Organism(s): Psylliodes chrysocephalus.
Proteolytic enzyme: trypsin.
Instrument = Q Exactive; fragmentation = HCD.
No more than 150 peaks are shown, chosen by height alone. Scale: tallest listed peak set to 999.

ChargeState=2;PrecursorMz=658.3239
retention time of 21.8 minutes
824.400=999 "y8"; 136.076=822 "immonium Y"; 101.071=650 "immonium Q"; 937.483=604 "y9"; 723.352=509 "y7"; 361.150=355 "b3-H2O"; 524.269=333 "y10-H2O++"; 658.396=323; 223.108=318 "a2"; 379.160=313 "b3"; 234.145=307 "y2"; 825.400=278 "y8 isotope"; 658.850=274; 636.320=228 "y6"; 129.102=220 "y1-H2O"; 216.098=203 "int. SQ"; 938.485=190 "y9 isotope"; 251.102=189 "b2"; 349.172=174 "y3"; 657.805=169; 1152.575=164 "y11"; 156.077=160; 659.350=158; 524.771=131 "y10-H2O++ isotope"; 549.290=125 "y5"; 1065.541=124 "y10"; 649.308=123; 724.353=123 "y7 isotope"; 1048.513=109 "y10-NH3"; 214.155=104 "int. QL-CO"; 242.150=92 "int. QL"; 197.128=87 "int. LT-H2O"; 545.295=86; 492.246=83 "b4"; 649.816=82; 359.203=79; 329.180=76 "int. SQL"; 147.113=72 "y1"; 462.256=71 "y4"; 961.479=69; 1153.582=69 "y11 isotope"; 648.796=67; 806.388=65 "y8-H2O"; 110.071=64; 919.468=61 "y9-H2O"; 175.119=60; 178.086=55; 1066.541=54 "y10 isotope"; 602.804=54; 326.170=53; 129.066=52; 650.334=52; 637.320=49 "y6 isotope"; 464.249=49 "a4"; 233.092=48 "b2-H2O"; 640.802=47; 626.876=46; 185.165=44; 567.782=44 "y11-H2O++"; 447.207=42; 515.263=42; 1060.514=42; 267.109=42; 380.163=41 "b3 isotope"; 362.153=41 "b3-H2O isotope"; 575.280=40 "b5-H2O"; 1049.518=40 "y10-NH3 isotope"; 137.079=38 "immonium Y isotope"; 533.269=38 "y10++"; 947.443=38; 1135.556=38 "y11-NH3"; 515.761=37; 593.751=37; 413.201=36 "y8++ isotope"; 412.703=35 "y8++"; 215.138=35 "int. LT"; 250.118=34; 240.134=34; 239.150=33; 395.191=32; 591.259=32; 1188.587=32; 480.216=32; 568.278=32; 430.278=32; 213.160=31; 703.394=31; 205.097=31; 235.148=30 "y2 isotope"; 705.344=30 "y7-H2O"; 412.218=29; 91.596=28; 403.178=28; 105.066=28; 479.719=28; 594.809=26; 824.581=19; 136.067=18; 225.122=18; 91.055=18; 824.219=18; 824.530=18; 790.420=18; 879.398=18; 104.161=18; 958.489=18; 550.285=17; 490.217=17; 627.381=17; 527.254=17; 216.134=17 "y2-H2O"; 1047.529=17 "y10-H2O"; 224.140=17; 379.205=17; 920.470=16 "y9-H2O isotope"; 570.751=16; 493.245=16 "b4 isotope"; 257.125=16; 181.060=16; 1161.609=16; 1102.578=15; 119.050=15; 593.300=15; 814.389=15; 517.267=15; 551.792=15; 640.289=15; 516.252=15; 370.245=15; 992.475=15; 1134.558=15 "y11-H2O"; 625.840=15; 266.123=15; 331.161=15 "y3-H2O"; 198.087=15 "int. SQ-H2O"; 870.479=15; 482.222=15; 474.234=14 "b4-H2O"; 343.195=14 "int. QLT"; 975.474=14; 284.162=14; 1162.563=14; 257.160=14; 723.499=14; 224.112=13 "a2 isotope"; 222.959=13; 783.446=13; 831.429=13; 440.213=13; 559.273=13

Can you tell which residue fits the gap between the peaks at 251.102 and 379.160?
Between the peaks lies a gap of 128.058, matching glutamine (Q), for which the residue mass is 128.059.

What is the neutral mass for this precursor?
1314.633 Da, which is the difference m/z − 1.00728 multiplied by 2.

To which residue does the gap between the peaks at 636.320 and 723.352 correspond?
Spacing 87.032 -> serine (S), residue mass 87.032.

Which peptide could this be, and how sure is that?
- YSQLTSSSLDSK, near certain, 99%